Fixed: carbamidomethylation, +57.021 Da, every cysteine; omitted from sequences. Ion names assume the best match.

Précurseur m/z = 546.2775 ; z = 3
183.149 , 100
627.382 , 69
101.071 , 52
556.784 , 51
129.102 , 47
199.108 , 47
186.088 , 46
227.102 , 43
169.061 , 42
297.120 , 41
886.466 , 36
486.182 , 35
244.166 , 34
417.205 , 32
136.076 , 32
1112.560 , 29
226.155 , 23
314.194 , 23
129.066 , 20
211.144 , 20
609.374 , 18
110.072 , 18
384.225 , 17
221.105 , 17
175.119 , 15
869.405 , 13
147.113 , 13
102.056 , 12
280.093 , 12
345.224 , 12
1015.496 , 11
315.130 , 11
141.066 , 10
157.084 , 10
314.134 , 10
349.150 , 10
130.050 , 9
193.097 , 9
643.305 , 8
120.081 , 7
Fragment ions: 147.113 = y1; 244.166 = y2; 627.382 = y6; 314.194 = y6^2; 886.466 = y9; 1015.496 = y10; 1112.560 = y11; 556.784 = y11^2; 315.130 = b3; 129.102 = y1-H2O; 226.155 = y2-H2O; 384.225 = y4-H2O; 609.374 = y6-H2O; 169.061 = b2-H2O; 297.120 = b3-H2O; 102.056 = a1; 314.134 = int(PES); 486.182 = int(PESGD); 101.071 = imm Q
Rank 1: EGQPIPESGDPKGTPK
Conf.: 90%
PTMs: none; Molecular formula: C70H113N19O26; Protein: Signal-induced proliferation-associated protein 1 (SIPA1, Q96FS4); Position in protein: 949-964; Organism: Homo sapiens; Order taken from the database: E1-Q3, P4-I5, S8-D10, P11-T14

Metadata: The origin of the sample is Homo sapiens. Conditions of this sample: material: peripheral blood mononuclear cells; treatment: untreated control; extract: nuclear proteins; method: Q Exactive LC-MS/MS. The proteins were cleaved with trypsin. Fragmentation was carried out by HCD.